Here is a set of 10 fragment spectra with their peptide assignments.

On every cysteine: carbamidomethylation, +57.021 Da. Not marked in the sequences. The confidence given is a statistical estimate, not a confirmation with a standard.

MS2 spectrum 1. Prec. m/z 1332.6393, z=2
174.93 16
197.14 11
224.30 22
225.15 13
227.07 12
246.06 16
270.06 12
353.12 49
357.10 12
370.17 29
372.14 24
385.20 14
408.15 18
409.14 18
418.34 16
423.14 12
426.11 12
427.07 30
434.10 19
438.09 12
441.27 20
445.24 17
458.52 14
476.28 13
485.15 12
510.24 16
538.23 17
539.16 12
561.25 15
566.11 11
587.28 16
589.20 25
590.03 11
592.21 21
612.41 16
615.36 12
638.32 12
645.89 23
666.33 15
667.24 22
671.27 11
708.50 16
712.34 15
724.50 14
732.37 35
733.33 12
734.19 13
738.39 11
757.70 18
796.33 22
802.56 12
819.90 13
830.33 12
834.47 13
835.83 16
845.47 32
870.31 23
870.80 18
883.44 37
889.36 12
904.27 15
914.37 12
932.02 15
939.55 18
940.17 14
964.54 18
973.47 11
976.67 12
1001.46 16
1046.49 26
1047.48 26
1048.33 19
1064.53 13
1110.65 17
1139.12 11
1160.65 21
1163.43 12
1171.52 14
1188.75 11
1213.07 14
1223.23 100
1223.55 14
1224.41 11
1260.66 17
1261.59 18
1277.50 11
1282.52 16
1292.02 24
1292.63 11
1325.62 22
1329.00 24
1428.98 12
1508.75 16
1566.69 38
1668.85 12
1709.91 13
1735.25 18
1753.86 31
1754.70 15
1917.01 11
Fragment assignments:
1223.23  y(11)
353.12  b(3)-NH3
370.17  b(3)
667.24  b(6)-NH3
796.33  y(7)
592.21  y(5)
441.27  b(4)
445.24  y(4)
1110.65  y(10)
538.23  b(5)-NH3
174.93  y(1)
666.33  b(6)-H2O
1064.53  a(10)
423.14  b(4)-H2O
830.33  b(7)-NH3
Possible peptides:
1) QLQANEYSTGTFTISNLGM[+15.9949]FGVNR: good, 90%
Elemental formula: C115H178N32O39S
Taxon: Trichodesmium erythraeum
Neutral mass: 2663.264 Da

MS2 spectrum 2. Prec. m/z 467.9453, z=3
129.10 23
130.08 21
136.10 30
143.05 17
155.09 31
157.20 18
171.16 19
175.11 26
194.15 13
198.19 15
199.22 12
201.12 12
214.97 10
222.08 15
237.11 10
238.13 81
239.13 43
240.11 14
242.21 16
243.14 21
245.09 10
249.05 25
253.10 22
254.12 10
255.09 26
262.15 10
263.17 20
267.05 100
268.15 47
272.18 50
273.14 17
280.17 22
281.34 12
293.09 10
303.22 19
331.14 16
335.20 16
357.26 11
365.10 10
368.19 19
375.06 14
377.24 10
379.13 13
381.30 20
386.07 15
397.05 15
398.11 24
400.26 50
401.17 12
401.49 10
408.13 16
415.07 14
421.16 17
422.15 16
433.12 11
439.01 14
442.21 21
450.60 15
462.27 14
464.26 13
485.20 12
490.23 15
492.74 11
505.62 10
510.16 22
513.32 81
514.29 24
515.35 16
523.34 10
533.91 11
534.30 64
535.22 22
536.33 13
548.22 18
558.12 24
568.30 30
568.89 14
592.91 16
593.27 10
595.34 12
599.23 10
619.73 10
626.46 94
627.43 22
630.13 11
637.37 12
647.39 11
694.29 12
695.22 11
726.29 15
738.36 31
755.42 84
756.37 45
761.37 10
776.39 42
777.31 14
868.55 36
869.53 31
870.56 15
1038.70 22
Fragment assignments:
267.05  b(2)
626.46  y(5)
755.42  y(6)
513.32  y(4)
534.30  b(5)
272.18  y(2)
400.26  y(3)
756.37  y(6) isotope
776.39  b(7)
868.55  y(7)
568.30  y(10)^2
255.09  y(2)-NH3
175.11  y(1)
249.05  b(2)-H2O
514.29  y(4) isotope
627.43  y(5) isotope
1038.70  y(9)
535.22  b(5) isotope
421.16  b(4)
777.31  b(7) isotope
401.17  y(3) isotope
647.39  b(6)
Possible peptides:
1) HEPGILELLKPR: firm, 99%
Elemental formula: C64H108N18O17
Taxon: Trichodesmium erythraeum
Neutral mass: 1400.814 Da

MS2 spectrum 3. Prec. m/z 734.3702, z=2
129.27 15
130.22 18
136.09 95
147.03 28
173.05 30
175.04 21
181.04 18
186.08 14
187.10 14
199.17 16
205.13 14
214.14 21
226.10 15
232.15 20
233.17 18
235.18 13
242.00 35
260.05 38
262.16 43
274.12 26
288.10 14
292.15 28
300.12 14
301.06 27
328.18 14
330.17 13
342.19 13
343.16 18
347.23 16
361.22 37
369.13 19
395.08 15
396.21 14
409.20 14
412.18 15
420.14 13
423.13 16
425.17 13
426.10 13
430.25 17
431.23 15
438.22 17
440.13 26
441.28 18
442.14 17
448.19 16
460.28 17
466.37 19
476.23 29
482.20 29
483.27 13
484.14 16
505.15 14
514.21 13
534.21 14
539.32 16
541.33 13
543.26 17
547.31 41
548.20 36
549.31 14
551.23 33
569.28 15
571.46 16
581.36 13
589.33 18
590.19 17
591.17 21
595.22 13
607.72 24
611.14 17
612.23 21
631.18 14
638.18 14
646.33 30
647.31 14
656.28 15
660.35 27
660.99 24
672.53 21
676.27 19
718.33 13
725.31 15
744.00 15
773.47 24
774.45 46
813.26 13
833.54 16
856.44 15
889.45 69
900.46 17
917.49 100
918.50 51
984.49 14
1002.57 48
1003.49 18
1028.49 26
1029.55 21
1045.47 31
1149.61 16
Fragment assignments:
917.49  y(9)
136.09  immonium Y
918.50  y(9) isotope
262.16  y(2)
547.31  y(5)
260.05  b(3)
361.22  y(3)
242.00  b(3)-H2O
551.23  b(5)
1045.47  y(10)
173.05  b(2)
147.03  y(1)
660.35  y(6)
773.47  y(7)
591.17  b(6)-NH3
232.15  a(3)
343.16  y(3)-H2O
900.46  y(9)-NH3
460.28  y(4)
423.13  b(4)
725.31  p-H2O^2
534.21  b(5)-NH3
Possible peptides:
1) DGSYQGSLLSVVDK: firm, 99%
Elemental formula: C63H102N16O24
Taxon: Trichodesmium erythraeum
Neutral mass: 1466.726 Da

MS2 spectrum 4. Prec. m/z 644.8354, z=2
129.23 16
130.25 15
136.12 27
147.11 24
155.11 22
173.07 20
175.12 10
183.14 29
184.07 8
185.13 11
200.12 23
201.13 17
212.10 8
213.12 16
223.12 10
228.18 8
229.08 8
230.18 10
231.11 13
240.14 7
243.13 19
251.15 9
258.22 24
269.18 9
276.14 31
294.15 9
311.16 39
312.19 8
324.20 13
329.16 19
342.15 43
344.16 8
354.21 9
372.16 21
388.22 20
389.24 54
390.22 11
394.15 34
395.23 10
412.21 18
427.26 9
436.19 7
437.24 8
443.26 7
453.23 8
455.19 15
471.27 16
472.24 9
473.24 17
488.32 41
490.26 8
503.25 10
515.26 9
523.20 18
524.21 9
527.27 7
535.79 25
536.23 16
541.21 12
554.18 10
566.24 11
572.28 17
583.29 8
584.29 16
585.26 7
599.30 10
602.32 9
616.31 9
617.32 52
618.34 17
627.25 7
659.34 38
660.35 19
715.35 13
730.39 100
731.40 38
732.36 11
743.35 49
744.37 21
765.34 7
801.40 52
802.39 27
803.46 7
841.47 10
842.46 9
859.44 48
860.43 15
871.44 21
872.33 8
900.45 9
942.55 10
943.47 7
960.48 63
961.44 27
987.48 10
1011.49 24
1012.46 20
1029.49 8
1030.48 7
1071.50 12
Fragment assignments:
730.39  y(6)
960.48  y(8)
389.24  y(3)
617.32  y(5)
801.40  b(7)
859.44  y(7)
488.32  y(4)
311.16  b(3)-H2O
731.40  y(6) isotope
276.14  y(2)
183.14  b(2)-H2O
961.44  y(8) isotope
802.39  b(7) isotope
147.11  y(1)
372.16  y(3)-NH3
173.07  a(2)
329.16  b(3)
412.21  b(4)-H2O
618.34  y(5) isotope
471.27  y(4)-NH3
860.43  y(7) isotope
1071.50  y(9)-NH3
541.21  b(5)-H2O
390.22  y(3) isotope
942.55  y(8)-H2O
841.47  y(7)-H2O
599.30  y(5)-H2O
900.45  b(8)
Possible peptides:
1) EAQTELEVLEK: firm, 99%
Elemental formula: C55H93N13O22
Taxon: Trichodesmium erythraeum
Neutral mass: 1287.656 Da

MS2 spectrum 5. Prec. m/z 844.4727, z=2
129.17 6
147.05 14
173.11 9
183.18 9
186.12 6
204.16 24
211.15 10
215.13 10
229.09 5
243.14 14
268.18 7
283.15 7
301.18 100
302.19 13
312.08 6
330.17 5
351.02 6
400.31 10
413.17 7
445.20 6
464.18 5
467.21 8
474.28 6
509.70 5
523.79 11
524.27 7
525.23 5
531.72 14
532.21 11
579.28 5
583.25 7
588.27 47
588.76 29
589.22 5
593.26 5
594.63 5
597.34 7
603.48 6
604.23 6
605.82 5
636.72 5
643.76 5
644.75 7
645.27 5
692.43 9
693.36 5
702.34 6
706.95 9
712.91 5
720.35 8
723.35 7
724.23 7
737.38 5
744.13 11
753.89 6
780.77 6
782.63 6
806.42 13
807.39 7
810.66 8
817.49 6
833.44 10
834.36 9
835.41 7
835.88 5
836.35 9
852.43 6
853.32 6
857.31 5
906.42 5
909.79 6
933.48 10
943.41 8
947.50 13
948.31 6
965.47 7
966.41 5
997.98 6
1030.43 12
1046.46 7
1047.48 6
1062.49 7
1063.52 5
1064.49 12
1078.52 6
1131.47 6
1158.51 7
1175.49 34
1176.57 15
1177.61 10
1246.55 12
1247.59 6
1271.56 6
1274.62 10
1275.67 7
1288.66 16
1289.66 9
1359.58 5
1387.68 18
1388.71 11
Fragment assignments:
301.18  y(3)
588.27  b(11)^2
1175.49  b(11)
204.16  y(2)
1387.68  b(13)
1288.66  b(12)
1176.57  b(11) isotope
147.05  y(1)
947.50  b(9)
1388.71  b(13) isotope
523.79  b(10)^2
833.44  b(8)
211.15  b(2)
400.31  y(4)
183.18  a(2)
723.35  y(7)-H2O
1158.51  b(11)-NH3
283.15  y(3)-H2O
1046.46  b(10)
597.34  b(6)
186.12  y(2)-H2O
129.17  y(1)-H2O
1271.56  b(12)-NH3
948.31  b(9) isotope
579.28  b(6)-H2O
464.18  b(5)-H2O
Possible peptides:
1) IPLGTDVHNVELVPGK: firm, 99%
Elemental formula: C76H126N20O23
Taxon: Trichodesmium erythraeum
Neutral mass: 1686.931 Da

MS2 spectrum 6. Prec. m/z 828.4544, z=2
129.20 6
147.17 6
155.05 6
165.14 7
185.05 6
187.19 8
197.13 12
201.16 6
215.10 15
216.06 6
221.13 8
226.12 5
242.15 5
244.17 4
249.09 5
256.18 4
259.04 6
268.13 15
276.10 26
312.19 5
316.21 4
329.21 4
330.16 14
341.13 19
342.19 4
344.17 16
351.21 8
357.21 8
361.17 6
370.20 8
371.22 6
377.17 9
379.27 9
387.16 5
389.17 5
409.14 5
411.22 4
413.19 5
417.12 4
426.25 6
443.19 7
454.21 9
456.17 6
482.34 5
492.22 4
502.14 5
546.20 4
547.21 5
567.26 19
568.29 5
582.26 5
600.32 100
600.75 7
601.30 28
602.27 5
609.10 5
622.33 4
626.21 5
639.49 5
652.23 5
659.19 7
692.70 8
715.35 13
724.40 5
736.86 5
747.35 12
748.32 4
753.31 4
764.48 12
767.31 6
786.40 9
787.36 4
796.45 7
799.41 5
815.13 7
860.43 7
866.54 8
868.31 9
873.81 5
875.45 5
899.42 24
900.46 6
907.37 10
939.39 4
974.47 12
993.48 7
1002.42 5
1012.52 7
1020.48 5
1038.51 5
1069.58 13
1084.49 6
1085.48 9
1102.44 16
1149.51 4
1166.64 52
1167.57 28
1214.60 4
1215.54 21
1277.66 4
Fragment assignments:
600.32  y(5)
1166.64  y(11)
1167.57  y(11) isotope
899.42  y(8)
344.17  b(3)-H2O
215.10  b(2)
1069.58  y(10)
715.35  y(6)
197.13  b(2)-H2O
786.40  y(7)
187.19  a(2)
370.20  y(3)-H2O
1012.52  y(9)
900.46  y(8) isotope
147.17  y(1)
1038.51  b(10)-H2O
582.26  y(5)-H2O
242.15  y(2)-H2O
787.36  y(7) isotope
1277.66  y(12)-NH3
Possible peptides:
1) LTFQPGILADPDQIK: firm, 99%
Elemental formula: C76H122N18O23
Taxon: Trichodesmium erythraeum
Neutral mass: 1654.894 Da

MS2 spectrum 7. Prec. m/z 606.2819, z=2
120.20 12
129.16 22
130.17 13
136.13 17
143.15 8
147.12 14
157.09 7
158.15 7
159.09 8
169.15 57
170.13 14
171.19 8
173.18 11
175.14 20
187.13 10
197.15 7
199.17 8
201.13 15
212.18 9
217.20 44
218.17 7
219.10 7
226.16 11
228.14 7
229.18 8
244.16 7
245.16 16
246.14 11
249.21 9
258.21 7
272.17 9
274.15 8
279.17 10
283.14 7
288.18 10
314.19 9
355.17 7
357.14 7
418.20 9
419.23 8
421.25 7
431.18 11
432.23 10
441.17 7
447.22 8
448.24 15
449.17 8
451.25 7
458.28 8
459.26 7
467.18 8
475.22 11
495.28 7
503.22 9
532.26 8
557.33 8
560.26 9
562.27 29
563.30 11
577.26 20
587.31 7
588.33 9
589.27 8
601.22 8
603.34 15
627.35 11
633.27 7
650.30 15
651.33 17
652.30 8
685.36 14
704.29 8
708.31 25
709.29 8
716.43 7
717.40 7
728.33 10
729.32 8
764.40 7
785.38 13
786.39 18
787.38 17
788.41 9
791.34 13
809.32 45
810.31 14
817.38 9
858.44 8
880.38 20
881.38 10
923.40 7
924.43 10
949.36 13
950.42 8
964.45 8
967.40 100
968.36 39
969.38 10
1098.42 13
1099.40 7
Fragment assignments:
967.40  y(8)
809.32  y(6)
217.20  a(2)
968.36  y(8) isotope
708.31  y(5)
880.38  y(7)
577.26  y(4)
175.14  y(1)
245.16  b(2)
448.24  y(3)
810.31  y(6) isotope
1098.42  y(9)
791.34  y(6)-H2O
431.18  y(3)-NH3
924.43  b(8)
288.18  y(2)
881.38  y(7) isotope
560.26  y(4)-NH3
314.19  b(3)-H2O
709.29  y(5) isotope
1099.40  y(9) isotope
764.40  b(7)
228.14  b(2)-NH3
158.15  y(1)-NH3
157.09  y(1)-H2O
Possible peptides:
1) LMSATMECLR: firm, 99%
Elemental formula: C48H86N14O16S3
Taxon: Trichodesmium erythraeum
Neutral mass: 1210.549 Da

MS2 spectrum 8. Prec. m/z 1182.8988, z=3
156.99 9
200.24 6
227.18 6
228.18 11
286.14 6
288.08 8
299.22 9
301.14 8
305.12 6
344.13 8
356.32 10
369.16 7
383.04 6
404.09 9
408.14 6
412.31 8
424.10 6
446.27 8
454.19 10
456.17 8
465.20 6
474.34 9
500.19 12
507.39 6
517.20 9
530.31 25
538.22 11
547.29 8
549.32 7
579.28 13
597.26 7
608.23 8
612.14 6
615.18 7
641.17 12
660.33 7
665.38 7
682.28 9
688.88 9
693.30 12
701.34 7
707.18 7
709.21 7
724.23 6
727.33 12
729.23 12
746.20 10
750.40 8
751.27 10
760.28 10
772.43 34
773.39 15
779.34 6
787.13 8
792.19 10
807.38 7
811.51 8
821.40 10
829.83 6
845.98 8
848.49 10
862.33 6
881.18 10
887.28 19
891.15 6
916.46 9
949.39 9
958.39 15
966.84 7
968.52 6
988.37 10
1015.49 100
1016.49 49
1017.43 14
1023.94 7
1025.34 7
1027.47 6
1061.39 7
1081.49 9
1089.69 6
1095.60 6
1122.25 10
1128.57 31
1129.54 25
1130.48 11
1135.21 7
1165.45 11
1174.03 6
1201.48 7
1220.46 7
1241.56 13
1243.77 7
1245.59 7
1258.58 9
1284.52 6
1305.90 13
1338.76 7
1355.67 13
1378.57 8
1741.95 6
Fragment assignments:
1015.49  y(10)
1016.49  y(10) isotope
772.43  y(7)
1128.57  y(11)
1129.54  y(11) isotope
530.31  y(5)
887.28  y(8)
958.39  y(9)
773.39  y(7) isotope
1241.56  y(12)
1355.67  y(13)
356.32  b(3)
682.28  b(6)-H2O
474.34  b(8)^2
156.99  y(1)-H2O
811.51  b(14)^2
288.08  y(2)
456.17  y(4)-NH3
1027.47  y(20)^2
227.18  b(2)
Possible peptides:
1) LLETNECSGCDLTQANLSNANLIGADLEGANLR: good, 90%
Elemental formula: C144H240N44O56S2
Taxon: Trichodesmium erythraeum
Neutral mass: 3545.675 Da

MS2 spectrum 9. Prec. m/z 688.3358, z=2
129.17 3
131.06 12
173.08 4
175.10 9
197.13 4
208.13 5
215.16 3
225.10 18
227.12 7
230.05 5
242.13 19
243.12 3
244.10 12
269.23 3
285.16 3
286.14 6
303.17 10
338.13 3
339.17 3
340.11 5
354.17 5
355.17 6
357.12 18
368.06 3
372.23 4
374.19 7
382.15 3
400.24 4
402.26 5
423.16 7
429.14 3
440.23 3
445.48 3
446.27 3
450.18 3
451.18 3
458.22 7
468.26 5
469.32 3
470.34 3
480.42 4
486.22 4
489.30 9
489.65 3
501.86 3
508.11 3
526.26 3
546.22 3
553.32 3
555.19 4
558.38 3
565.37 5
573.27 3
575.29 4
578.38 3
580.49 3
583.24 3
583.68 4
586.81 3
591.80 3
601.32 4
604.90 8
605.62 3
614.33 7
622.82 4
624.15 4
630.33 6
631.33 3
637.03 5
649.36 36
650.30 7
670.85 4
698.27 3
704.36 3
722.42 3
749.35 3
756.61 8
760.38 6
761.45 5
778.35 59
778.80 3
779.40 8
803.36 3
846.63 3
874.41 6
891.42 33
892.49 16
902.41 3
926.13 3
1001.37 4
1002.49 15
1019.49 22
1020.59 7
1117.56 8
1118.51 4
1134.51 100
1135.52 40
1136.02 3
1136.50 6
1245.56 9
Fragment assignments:
1134.51  y(9)
778.35  y(6)
1135.52  y(9) isotope
649.36  y(5)
891.42  y(7)
1019.49  y(8)
242.13  b(2)
225.10  b(2)-NH3
357.12  b(3)
892.49  y(7) isotope
1002.49  y(8)-NH3
303.17  y(2)
489.30  y(4)
1245.56  y(10)-NH3
175.10  y(1)
1117.56  y(9)-NH3
1020.59  y(8) isotope
650.30  y(5) isotope
286.14  y(2)-NH3
874.41  y(7)-NH3
760.38  y(6)-H2O
340.11  b(3)-NH3
402.26  y(3)
468.26  b(4)-NH3
1118.51  y(9)-NH3 isotope
285.16  y(2)-H2O
Possible peptides:
1) LQDQLECSVQR: firm, 99%
Elemental formula: C55H94N18O21S
Taxon: Trichodesmium erythraeum
Neutral mass: 1374.657 Da

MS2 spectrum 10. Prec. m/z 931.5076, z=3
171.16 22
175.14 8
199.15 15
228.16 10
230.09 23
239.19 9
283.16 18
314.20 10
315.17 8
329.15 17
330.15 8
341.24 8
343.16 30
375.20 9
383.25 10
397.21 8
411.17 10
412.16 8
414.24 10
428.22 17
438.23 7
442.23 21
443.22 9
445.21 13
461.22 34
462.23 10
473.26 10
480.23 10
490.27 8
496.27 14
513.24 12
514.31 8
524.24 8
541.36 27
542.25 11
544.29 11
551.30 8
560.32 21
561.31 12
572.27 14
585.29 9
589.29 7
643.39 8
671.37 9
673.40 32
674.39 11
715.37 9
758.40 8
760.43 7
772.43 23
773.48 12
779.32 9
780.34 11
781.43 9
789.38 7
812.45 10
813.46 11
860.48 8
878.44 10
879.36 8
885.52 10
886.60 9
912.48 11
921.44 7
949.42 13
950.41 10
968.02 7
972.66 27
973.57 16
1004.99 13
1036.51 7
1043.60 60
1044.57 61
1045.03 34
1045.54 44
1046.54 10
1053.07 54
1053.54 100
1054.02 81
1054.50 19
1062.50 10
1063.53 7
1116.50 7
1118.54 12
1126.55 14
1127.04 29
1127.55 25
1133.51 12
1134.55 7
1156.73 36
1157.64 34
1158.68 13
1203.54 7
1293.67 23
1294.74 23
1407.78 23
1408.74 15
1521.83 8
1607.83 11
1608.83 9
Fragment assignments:
1053.54  y(20)^2
1044.57  y(20)-H2O^2 or y(20)-NH3^2
1043.60  y(10)
1156.73  y(11)
461.22  y(4)
673.40  y(6)
972.66  y(9)
541.36  b(5)
1293.67  y(12)
1294.74  y(12) isotope
772.43  y(7)
1407.78  y(13)
171.16  a(2)
560.32  y(5)
428.22  b(4)
973.57  y(9) isotope
1408.74  y(13) isotope
199.15  b(2)
1126.55  y(21)^2
773.48  y(7) isotope
513.24  a(5)
674.39  y(6) isotope
1607.83  y(15)
912.48  y(17)^2
462.23  y(4) isotope
314.20  b(3)
885.52  y(8)
411.17  b(4)-NH3
1608.83  y(15) isotope
671.37  b(6)-NH3
524.24  b(5)-NH3
175.14  y(1)
789.38  y(22)^3
Possible peptides:
1) VVDNLFPGQSQSLNHLASLVLVGQTR: firm, 99%
Elemental formula: C123H202N36O38
Taxon: Trichodesmium erythraeum
Neutral mass: 2791.501 Da

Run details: Sample from Trichodesmium erythraeum IMS101. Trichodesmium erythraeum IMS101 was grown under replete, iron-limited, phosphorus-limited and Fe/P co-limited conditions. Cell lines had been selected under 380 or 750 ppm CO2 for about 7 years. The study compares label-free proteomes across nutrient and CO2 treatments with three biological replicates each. The sample: strain: IMS101. Protease used: trypsin. The measurements were made on Orbitrap Fusion. Fragments were measured at unit resolution, so match them within 0.5 m/z.